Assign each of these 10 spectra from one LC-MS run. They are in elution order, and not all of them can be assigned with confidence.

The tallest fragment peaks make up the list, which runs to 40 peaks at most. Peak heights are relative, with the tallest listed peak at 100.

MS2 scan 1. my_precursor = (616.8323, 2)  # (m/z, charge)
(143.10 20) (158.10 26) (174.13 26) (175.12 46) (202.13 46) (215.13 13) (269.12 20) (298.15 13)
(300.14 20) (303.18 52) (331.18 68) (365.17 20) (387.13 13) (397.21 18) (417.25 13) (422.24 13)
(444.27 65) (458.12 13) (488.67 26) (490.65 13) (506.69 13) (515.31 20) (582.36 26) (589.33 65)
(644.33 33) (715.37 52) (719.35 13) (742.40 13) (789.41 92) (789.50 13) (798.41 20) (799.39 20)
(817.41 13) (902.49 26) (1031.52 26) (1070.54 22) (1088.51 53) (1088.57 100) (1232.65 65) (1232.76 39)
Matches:
  [iTRAQ4plex]-GEIAEATIER	99%
Modified residues: an iTRAQ 4-plex tag on the N-terminus; Matched intensity: 41%; Cleavages seen: 7 of 9
Fragment annotation:
(143.10 20)(n/a) (158.10 26)(n/a) (174.13 26)(a1) (175.12 46)(y1) (202.13 46)(n/a) (215.13 13)(n/a) (269.12 20)(n/a) (298.15 13)(n/a)
(300.14 20)(n/a) (303.18 52)(a2) (331.18 68)(b2) (365.17 20)(n/a) (387.13 13)(n/a) (397.21 18)(n/a) (417.25 13)(y3) (422.24 13)(n/a)
(444.27 65)(n/a) (458.12 13)(n/a) (488.67 26)(n/a) (490.65 13)(n/a) (506.69 13)(n/a) (515.31 20)(n/a) (582.36 26)(n/a) (589.33 65)(y5)
(644.33 33)(b5) (715.37 52)(b6) (719.35 13)(n/a) (742.40 13)(n/a) (789.41 92)(y7) (789.50 13)(n/a) (798.41 20)(b7-H2O) (799.39 20)(n/a)
(817.41 13)(n/a) (902.49 26)(y8) (1031.52 26)(y9) (1070.54 22)(n/a) (1088.51 53)(n/a) (1088.57 100)(n/a) (1232.65 65)(n/a) (1232.76 39)(n/a)

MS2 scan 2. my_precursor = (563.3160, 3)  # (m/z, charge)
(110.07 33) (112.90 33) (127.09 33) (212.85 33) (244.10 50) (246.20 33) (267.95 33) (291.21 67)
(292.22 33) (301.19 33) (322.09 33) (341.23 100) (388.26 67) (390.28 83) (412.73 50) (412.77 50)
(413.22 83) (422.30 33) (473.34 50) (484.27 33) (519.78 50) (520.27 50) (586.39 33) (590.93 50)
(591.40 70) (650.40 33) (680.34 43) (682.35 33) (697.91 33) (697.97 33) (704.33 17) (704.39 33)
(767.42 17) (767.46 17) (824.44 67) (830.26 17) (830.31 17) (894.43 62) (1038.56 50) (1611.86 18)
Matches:
  [iTRAQ4plex]-YK[iTRAQ4plex]EDVDLM[Oxidation]VK[iTRAQ4plex]	90%
Modified residues: an iTRAQ 4-plex tag on the N-terminus, an iTRAQ 4-plex tag on K2, oxidation on M8 and an iTRAQ 4-plex tag on K10; Matched intensity: 20%; Cleavages seen: 4 of 9
Fragment annotation:
(110.07 33)(n/a) (112.90 33)(n/a) (127.09 33)(n/a) (212.85 33)(n/a) (244.10 50)(n/a) (246.20 33)(n/a) (267.95 33)(n/a) (291.21 67)(y1)
(292.22 33)(n/a) (301.19 33)(n/a) (322.09 33)(n/a) (341.23 100)(n/a) (388.26 67)(n/a) (390.28 83)(y2) (412.73 50)(b4++) (412.77 50)(n/a)
(413.22 83)(n/a) (422.30 33)(n/a) (473.34 50)(n/a) (484.27 33)(n/a) (519.78 50)(b6++) (520.27 50)(n/a) (586.39 33)(n/a) (590.93 50)(n/a)
(591.40 70)(n/a) (650.40 33)(y4) (680.34 43)(n/a) (682.35 33)(n/a) (697.91 33)(n/a) (697.97 33)(n/a) (704.33 17)(n/a) (704.39 33)(n/a)
(767.42 17)(n/a) (767.46 17)(n/a) (824.44 67)(b4) (830.26 17)(n/a) (830.31 17)(n/a) (894.43 62)(n/a) (1038.56 50)(n/a) (1611.86 18)(n/a)

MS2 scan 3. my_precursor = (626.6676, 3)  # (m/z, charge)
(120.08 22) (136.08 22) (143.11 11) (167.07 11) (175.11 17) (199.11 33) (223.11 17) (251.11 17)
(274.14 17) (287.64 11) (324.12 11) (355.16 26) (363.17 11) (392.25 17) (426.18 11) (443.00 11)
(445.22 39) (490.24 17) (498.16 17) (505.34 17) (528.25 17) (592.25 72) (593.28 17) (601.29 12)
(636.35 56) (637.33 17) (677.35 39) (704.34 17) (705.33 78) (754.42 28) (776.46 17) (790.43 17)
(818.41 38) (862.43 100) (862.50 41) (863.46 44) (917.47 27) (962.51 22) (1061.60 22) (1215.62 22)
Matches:
  [iTRAQ4plex]-QGDM[Oxidation]LLVVPEGAYAVR	90%
Modified residues: an iTRAQ 4-plex tag on the N-terminus and oxidation on M4; Matched intensity: 49%; Cleavages seen: 8 of 15
Fragment annotation:
(120.08 22)(n/a) (136.08 22)(imm(Y)) (143.11 11)(n/a) (167.07 11)(n/a) (175.11 17)(y1) (199.11 33)(n/a) (223.11 17)(n/a) (251.11 17)(n/a)
(274.14 17)(n/a) (287.64 11)(n/a) (324.12 11)(n/a) (355.16 26)(int. PEGA) (363.17 11)(n/a) (392.25 17)(n/a) (426.18 11)(n/a) (443.00 11)(n/a)
(445.22 39)(b3) (490.24 17)(n/a) (498.16 17)(n/a) (505.34 17)(n/a) (528.25 17)(b4-CH4SO) (592.25 72)(b4) (593.28 17)(n/a) (601.29 12)(n/a)
(636.35 56)(y6) (637.33 17)(n/a) (677.35 39)(n/a) (704.34 17)(n/a) (705.33 78)(b5) (754.42 28)(b6-CH4SO) (776.46 17)(n/a) (790.43 17)(n/a)
(818.41 38)(b6) (862.43 100)(y8) (862.50 41)(n/a) (863.46 44)(n/a) (917.47 27)(b7) (962.51 22)(n/a) (1061.60 22)(n/a) (1215.62 22)(n/a)

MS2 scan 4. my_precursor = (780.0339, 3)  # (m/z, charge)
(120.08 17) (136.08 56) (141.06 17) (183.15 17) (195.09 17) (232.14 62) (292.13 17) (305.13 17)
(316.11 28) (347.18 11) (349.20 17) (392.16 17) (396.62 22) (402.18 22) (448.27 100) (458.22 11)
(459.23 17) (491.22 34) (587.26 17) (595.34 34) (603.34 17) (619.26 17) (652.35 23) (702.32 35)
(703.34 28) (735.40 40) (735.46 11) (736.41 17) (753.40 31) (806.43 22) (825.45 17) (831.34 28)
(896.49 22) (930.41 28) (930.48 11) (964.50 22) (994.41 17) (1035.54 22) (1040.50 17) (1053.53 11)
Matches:
  [iTRAQ4plex]-GFVFGTAASAYQVEGM[Oxidation]ASGDGR	90%
Modified residues: an iTRAQ 4-plex tag on the N-terminus and oxidation on M16; Matched intensity: 55%; Cleavages seen: 9 of 21
Fragment annotation:
(120.08 17)(n/a) (136.08 56)(imm(Y)) (141.06 17)(n/a) (183.15 17)(n/a) (195.09 17)(n/a) (232.14 62)(y2) (292.13 17)(int. YQ) (305.13 17)(n/a)
(316.11 28)(n/a) (347.18 11)(n/a) (349.20 17)(b2) (392.16 17)(n/a) (396.62 22)(n/a) (402.18 22)(n/a) (448.27 100)(b3) (458.22 11)(n/a)
(459.23 17)(n/a) (491.22 34)(y5) (587.26 17)(n/a) (595.34 34)(b4) (603.34 17)(n/a) (619.26 17)(n/a) (652.35 23)(b5) (702.32 35)(y8-CH4SO)
(703.34 28)(n/a) (735.40 40)(b6-H2O) (735.46 11)(n/a) (736.41 17)(n/a) (753.40 31)(b6) (806.43 22)(b7-H2O) (825.45 17)(n/a) (831.34 28)(n/a)
(896.49 22)(n/a) (930.41 28)(n/a) (930.48 11)(n/a) (964.50 22)(b9-H2O) (994.41 17)(y10) (1035.54 22)(b10-H2O) (1040.50 17)(n/a) (1053.53 11)(b10)

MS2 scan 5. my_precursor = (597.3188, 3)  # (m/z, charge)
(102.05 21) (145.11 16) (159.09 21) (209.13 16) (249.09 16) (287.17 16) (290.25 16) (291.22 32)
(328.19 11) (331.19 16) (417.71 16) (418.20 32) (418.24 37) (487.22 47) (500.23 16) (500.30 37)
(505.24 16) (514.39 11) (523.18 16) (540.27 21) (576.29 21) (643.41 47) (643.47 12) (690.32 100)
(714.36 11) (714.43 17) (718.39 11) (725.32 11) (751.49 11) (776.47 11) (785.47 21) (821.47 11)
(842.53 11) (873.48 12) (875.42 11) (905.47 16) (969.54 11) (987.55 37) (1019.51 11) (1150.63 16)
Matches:
  [iTRAQ4plex]-ASDSANLDSAAELLIR	90%
Modified residues: an iTRAQ 4-plex tag on the N-terminus; Matched intensity: 36%; Cleavages seen: 6 of 15
Fragment annotation:
(102.05 21)(imm(E)) (145.11 16)(intact tag) (159.09 21)(n/a) (209.13 16)(n/a) (249.09 16)(n/a) (287.17 16)(n/a) (290.25 16)(n/a) (291.22 32)(n/a)
(328.19 11)(n/a) (331.19 16)(n/a) (417.71 16)(n/a) (418.20 32)(b3) (418.24 37)(n/a) (487.22 47)(n/a) (500.23 16)(n/a) (500.30 37)(n/a)
(505.24 16)(b4) (514.39 11)(n/a) (523.18 16)(n/a) (540.27 21)(n/a) (576.29 21)(b5) (643.41 47)(y5) (643.47 12)(n/a) (690.32 100)(b6)
(714.36 11)(n/a) (714.43 17)(n/a) (718.39 11)(n/a) (725.32 11)(n/a) (751.49 11)(n/a) (776.47 11)(n/a) (785.47 21)(n/a) (821.47 11)(n/a)
(842.53 11)(n/a) (873.48 12)(n/a) (875.42 11)(n/a) (905.47 16)(n/a) (969.54 11)(y9-H2O) (987.55 37)(y9) (1019.51 11)(n/a) (1150.63 16)(n/a)

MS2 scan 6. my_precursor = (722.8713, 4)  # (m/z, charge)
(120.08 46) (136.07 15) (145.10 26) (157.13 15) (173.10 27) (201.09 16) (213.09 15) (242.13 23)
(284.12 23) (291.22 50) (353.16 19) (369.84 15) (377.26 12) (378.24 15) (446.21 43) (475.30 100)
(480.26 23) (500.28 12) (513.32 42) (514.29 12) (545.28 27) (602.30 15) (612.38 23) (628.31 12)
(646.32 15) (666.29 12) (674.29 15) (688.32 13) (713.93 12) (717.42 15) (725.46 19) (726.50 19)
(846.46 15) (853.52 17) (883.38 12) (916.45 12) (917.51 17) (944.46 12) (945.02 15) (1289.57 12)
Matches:
  [iTRAQ4plex]-WDVTTGGTVGNPDASASQFQIVPLGAR	90%
Modified residues: an iTRAQ 4-plex tag on the N-terminus; Matched intensity: 30%; Cleavages seen: 7 of 26
Fragment annotation:
(120.08 46)(imm(F)) (136.07 15)(n/a) (145.10 26)(n/a) (157.13 15)(n/a) (173.10 27)(n/a) (201.09 16)(n/a) (213.09 15)(n/a) (242.13 23)(n/a)
(284.12 23)(n/a) (291.22 50)(n/a) (353.16 19)(n/a) (369.84 15)(n/a) (377.26 12)(n/a) (378.24 15)(n/a) (446.21 43)(b2) (475.30 100)(n/a)
(480.26 23)(n/a) (500.28 12)(n/a) (513.32 42)(y5) (514.29 12)(n/a) (545.28 27)(b3) (602.30 15)(n/a) (612.38 23)(y6) (628.31 12)(b4-H2O)
(646.32 15)(b4) (666.29 12)(n/a) (674.29 15)(n/a) (688.32 13)(n/a) (713.93 12)(n/a) (717.42 15)(n/a) (725.46 19)(y7) (726.50 19)(n/a)
(846.46 15)(n/a) (853.52 17)(y8) (883.38 12)(n/a) (916.45 12)(n/a) (917.51 17)(n/a) (944.46 12)(b8-H2O) (945.02 15)(n/a) (1289.57 12)(n/a)

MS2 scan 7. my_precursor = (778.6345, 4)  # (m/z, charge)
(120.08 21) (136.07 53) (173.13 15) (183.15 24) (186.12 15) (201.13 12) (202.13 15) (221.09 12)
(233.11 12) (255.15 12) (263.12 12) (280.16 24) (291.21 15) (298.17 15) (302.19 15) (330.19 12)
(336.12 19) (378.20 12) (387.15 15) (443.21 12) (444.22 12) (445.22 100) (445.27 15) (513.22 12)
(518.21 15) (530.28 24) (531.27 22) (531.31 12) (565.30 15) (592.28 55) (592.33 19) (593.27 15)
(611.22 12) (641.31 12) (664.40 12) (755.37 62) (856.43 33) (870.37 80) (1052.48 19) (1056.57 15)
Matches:
  [iTRAQ4plex]-GQDFYDISNVDGYNLPLSITPQGGSGPR	90%
Modified residues: an iTRAQ 4-plex tag on the N-terminus; Matched intensity: 62%; Cleavages seen: 8 of 27
Fragment annotation:
(120.08 21)(imm(F)) (136.07 53)(imm(Y)) (173.13 15)(n/a) (183.15 24)(n/a) (186.12 15)(n/a) (201.13 12)(n/a) (202.13 15)(b1) (221.09 12)(int. GY)
(233.11 12)(n/a) (255.15 12)(y2-NH3) (263.12 12)(n/a) (280.16 24)(n/a) (291.21 15)(n/a) (298.17 15)(int. PLS) (302.19 15)(n/a) (330.19 12)(b2)
(336.12 19)(int. DGY) (378.20 12)(y8++) (387.15 15)(n/a) (443.21 12)(n/a) (444.22 12)(n/a) (445.22 100)(b3) (445.27 15)(n/a) (513.22 12)(n/a)
(518.21 15)(n/a) (530.28 24)(y6) (531.27 22)(n/a) (531.31 12)(n/a) (565.30 15)(n/a) (592.28 55)(b4) (592.33 19)(n/a) (593.27 15)(n/a)
(611.22 12)(n/a) (641.31 12)(y7-NH3) (664.40 12)(n/a) (755.37 62)(y8) (856.43 33)(y9) (870.37 80)(b6) (1052.48 19)(b8-H2O) (1056.57 15)(n/a)

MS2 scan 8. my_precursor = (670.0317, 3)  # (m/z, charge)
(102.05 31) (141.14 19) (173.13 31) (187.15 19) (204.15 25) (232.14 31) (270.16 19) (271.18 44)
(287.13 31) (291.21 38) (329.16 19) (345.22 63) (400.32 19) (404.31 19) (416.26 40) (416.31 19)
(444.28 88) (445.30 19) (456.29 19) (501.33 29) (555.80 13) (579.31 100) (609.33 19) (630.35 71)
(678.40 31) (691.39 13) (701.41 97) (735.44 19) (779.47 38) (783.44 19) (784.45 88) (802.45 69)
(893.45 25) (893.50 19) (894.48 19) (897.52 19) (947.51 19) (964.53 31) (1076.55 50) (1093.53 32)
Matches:
  [iTRAQ4plex]-SIVGEATIEANTVYGALR	90%
Modified residues: an iTRAQ 4-plex tag on the N-terminus; Matched intensity: 50%; Cleavages seen: 10 of 17
Fragment annotation:
(102.05 31)(n/a) (141.14 19)(n/a) (173.13 31)(n/a) (187.15 19)(n/a) (204.15 25)(a1) (232.14 31)(b1) (270.16 19)(n/a) (271.18 44)(n/a)
(287.13 31)(n/a) (291.21 38)(n/a) (329.16 19)(n/a) (345.22 63)(b2) (400.32 19)(n/a) (404.31 19)(n/a) (416.26 40)(y4) (416.31 19)(a3)
(444.28 88)(n/a) (445.30 19)(n/a) (456.29 19)(n/a) (501.33 29)(b4) (555.80 13)(n/a) (579.31 100)(n/a) (609.33 19)(n/a) (630.35 71)(b5)
(678.40 31)(y6) (691.39 13)(n/a) (701.41 97)(b6) (735.44 19)(n/a) (779.47 38)(n/a) (783.44 19)(n/a) (784.45 88)(b7-H2O) (802.45 69)(b7)
(893.45 25)(n/a) (893.50 19)(y8) (894.48 19)(n/a) (897.52 19)(b8-H2O) (947.51 19)(y9-NH3) (964.53 31)(y9) (1076.55 50)(y10-NH3) (1093.53 32)(n/a)

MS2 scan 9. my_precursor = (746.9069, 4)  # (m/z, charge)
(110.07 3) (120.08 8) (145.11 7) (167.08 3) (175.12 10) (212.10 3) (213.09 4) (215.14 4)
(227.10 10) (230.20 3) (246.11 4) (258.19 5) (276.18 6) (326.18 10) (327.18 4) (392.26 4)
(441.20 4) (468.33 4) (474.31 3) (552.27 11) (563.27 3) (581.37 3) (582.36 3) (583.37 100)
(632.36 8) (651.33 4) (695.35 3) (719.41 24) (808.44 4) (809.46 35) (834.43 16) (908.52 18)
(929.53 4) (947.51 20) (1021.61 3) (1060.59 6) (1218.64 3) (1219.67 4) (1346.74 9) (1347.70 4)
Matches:
  [iTRAQ4plex]-IPIDPEVIAFSPNTGAGTIIDSGTVVTR	99%
Modified residues: an iTRAQ 4-plex tag on the N-terminus; Matched intensity: 81%; Cleavages seen: 14 of 27
Fragment annotation:
(110.07 3)(n/a) (120.08 8)(imm(F)) (145.11 7)(intact tag) (167.08 3)(n/a) (175.12 10)(y1) (212.10 3)(n/a) (213.09 4)(int. DP) (215.14 4)(int. TI)
(227.10 10)(int. PE) (230.20 3)(a1) (246.11 4)(n/a) (258.19 5)(b1) (276.18 6)(n/a) (326.18 10)(n/a) (327.18 4)(n/a) (392.26 4)(n/a)
(441.20 4)(int. DPEV) (468.33 4)(b3) (474.31 3)(y4) (552.27 11)(int. PIDPE) (563.27 3)(n/a) (581.37 3)(n/a) (582.36 3)(n/a) (583.37 100)(b4)
(632.36 8)(y6) (651.33 4)(n/a) (695.35 3)(n/a) (719.41 24)(y7) (808.44 4)(n/a) (809.46 35)(b6) (834.43 16)(y8) (908.52 18)(b7)
(929.53 4)(n/a) (947.51 20)(y9) (1021.61 3)(b8) (1060.59 6)(y10) (1218.64 3)(n/a) (1219.67 4)(n/a) (1346.74 9)(y14) (1347.70 4)(n/a)

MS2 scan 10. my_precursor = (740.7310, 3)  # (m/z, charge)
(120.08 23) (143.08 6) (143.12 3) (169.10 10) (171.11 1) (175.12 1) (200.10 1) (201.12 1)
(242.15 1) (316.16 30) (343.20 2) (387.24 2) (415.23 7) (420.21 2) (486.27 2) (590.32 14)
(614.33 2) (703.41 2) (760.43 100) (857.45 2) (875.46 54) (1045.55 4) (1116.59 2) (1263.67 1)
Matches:
  [iTRAQ4plex]-IEAEELSLDASEIVITSTR	60%
  something unlisted	40%
Fragment annotation:
(120.08 23)(n/a) (143.08 6)(n/a) (143.12 3)(n/a) (169.10 10)(n/a) (171.11 1)(n/a) (175.12 1)(y1) (200.10 1)(n/a) (201.12 1)(n/a)
(242.15 1)(n/a) (316.16 30)(n/a) (343.20 2)(n/a) (387.24 2)(b2) (415.23 7)(n/a) (420.21 2)(n/a) (486.27 2)(n/a) (590.32 14)(n/a)
(614.33 2)(n/a) (703.41 2)(n/a) (760.43 100)(n/a) (857.45 2)(n/a) (875.46 54)(n/a) (1045.55 4)(n/a) (1116.59 2)(n/a) (1263.67 1)(n/a)

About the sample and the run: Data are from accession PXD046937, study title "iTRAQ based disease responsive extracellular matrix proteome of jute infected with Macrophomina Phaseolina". The specimen is from Corchorus olitorius. The study asks how the extracellular matrix (cell wall) proteome of jute seedlings changes over time after infection with the stem rot fungus Macrophomina phaseolina. An uninfected control and samples taken at 24, 48 and 96 hours post infection were labelled with iTRAQ 4-plex, pooled, split by SCX into eight fractions and analysed by LC-MS/MS, with four biological replicates described. Conditions of this sample: run type: fraction series; material: seedling extracellular matrix; extract: CaCl2-extracted cell wall proteins; itraq mix: uninfected control (114), Macrophomina phaseolina infected 24 h (115), 48 h (116), 96 h (117); fraction: SCX fraction 4. Enzyme used for proteolysis: trypsin. Measurements were performed with TripleTOF 6600 as the instrument.